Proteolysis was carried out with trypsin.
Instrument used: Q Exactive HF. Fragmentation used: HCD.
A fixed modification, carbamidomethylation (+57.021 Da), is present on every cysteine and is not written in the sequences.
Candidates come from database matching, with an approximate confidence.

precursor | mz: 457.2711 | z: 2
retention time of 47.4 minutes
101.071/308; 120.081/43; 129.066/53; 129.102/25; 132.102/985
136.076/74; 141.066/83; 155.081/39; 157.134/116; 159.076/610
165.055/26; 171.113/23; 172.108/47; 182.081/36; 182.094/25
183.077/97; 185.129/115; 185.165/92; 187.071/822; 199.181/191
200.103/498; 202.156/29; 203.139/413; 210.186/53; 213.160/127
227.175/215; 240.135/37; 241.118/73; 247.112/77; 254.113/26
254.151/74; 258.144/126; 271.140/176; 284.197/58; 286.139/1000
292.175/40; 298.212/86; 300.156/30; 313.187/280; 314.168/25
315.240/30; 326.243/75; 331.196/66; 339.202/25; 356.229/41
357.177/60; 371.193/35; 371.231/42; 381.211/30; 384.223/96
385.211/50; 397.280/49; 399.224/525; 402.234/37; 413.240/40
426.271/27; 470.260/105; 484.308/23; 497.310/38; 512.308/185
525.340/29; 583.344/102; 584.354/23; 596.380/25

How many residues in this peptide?
Length: 9 residues.

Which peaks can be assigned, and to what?
imm. Q 101.071, y1 132.102, a2 159.076, int(AV) 171.113, int(AQ-CO) 172.108, y2-H2O 185.129, int(VI-CO) 185.165, b2 187.071, int(II-CO) 199.181, int(AQ) 200.103, y2 203.139, int(VI) 213.160, int(II) 227.175, a3 258.144, int(AQA) 271.140, int(AVI) 284.197, b3 286.139, int(IIA) 298.212, y3-H2O 313.187, y3-NH3 314.168, int(VII) 326.243, y3 331.196, a4 371.231, b4-H2O 381.211, y4-H2O 384.223, y4-NH3 385.211, int(AVII) 397.280, b4 399.224, y4 402.234, int(IIAQ) 426.271, b5 512.308, b6 583.344

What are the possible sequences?
DAVIIAQAL, probability 99%